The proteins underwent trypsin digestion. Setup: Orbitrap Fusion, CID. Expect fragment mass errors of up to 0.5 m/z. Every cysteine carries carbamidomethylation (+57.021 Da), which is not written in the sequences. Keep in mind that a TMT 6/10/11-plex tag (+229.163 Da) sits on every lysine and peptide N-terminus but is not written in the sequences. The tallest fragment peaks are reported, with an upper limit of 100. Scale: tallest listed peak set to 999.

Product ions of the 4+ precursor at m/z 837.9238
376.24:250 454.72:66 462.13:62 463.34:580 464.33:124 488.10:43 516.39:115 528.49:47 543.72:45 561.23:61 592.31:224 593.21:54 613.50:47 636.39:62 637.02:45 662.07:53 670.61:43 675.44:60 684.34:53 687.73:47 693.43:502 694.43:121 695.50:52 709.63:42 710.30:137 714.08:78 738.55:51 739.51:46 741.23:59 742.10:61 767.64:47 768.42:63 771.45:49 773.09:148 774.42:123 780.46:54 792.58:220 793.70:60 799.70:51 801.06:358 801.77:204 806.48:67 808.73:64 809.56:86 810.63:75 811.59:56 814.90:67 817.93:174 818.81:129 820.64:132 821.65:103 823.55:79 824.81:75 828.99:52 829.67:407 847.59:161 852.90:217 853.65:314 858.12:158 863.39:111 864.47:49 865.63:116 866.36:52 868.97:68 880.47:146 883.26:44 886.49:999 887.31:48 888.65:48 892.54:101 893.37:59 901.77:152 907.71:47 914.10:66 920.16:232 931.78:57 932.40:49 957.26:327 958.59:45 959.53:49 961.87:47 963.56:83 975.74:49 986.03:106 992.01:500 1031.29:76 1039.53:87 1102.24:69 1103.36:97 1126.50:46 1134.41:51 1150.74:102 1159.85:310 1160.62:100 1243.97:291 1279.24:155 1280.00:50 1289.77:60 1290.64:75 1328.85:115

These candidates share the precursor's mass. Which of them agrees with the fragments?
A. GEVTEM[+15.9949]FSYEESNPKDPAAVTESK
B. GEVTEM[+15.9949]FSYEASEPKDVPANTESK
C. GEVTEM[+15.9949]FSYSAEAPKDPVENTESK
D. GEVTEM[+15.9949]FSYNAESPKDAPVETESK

Candidate A. Series b and y, matched ions: 23 for A, 17 for B, 13 for C and 13 for D.

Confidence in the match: very strong
Ion assignments: 463.34: y2, 693.43: y4, 801.06: y11^2+, 957.26: y14-18^2+, 1159.85: b16^2+, 1243.97: b18^2+, 376.24: y1, 592.31: y3, 792.58: y5, 817.93: b12^2+, 858.12: y12^2+, 1279.24: b19^2+, 901.77: y13^2+, 464.33: y2 isotope, 774.42: y5-18 or b11^2+, 694.43: y4 isotope, 516.39: y8^2+, 1328.85: b20^2+, 863.39: y6, 1150.74: b16-18^2+, 892.54: b6, 1039.53: b7, 1102.24: b15^2+, 1289.77: b9, 793.70: y5 isotope, 675.44: y4-18, 893.37: b6 isotope, 593.21: y3 isotope, 864.47: y6 isotope, 1126.50: b8